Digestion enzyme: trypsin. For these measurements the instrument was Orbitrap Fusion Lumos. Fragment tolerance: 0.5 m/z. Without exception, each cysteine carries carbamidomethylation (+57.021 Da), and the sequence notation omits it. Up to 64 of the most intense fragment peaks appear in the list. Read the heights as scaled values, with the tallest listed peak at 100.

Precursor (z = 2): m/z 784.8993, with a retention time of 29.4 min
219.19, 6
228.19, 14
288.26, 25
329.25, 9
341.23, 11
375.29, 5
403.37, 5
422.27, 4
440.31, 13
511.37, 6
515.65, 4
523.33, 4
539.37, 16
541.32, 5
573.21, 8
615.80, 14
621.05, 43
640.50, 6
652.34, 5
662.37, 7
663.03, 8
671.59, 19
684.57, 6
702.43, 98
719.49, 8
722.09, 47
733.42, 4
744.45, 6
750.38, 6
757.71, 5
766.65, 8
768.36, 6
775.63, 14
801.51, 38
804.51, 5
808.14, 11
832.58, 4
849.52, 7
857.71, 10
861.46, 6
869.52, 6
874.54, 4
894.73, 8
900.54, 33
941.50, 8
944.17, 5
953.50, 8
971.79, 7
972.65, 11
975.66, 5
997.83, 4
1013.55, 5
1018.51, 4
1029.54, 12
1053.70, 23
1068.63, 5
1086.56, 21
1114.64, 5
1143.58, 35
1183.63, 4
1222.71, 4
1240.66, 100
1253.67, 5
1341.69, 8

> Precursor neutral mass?
1567.784 Da, found by subtracting 1.00728 from the m/z and multiplying the difference by 2.

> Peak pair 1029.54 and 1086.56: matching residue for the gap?
Gap of 57.02 observed, consistent with residue mass 57.02 for glycine (G).

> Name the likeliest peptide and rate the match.
LNTPGGEVVPSDDIR
Confidence in the match: high, 99%

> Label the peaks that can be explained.
y2 = 288.26, y3 = 403.37, y6 = 702.43, y7 = 801.51, y8 = 900.54, y9 = 1029.54, y10 = 1086.56, y11 = 1143.58, y12 = 1240.66, y12^2 = 621.05, y13 = 1341.69, y13^2 = 671.59, b2 = 228.19, b3 = 329.25, b8 = 768.36, y10-H2O = 1068.63, y12-H2O = 1222.71, y14-H2O^2 = 719.49, b6-NH3 = 523.33, b7-NH3 = 652.34, b8-H2O = 750.38, b9-H2O = 849.52, a13 = 1253.67

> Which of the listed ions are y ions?
y2, y3, y6, y7, y8, y9, y10, y11, y12 and y13.